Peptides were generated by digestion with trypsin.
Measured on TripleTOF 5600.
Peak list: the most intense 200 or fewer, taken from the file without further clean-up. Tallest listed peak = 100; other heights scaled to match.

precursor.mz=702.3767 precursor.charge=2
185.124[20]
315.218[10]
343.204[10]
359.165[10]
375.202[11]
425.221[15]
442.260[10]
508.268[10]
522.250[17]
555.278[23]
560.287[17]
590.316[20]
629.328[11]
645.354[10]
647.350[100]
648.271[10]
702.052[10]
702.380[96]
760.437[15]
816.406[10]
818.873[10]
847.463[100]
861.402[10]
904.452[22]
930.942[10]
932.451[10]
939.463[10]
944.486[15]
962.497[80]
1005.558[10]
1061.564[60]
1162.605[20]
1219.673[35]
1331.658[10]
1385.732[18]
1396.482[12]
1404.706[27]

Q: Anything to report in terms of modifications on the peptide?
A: No.

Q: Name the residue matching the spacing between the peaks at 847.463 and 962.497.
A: They sit 115.034 apart, and that matches aspartate (D) (residue mass 115.027).

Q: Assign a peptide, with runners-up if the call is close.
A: ALGTVDSIGSQLSR - almost certain, 99%

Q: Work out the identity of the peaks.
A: 847.463 y8 | 647.350 y6 | 702.380 precursor^2 | 962.497 y9 | 1061.564 y10 | 590.316 y5 | 1162.605 y11 | 760.437 y7 | 944.486 y9-18 | 629.328 y6-18 | 343.204 b4 | 442.260 b5

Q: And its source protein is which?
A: Solute carrier family 35 member F2 (Slc35f2, Q7TML3), residues 16 to 29.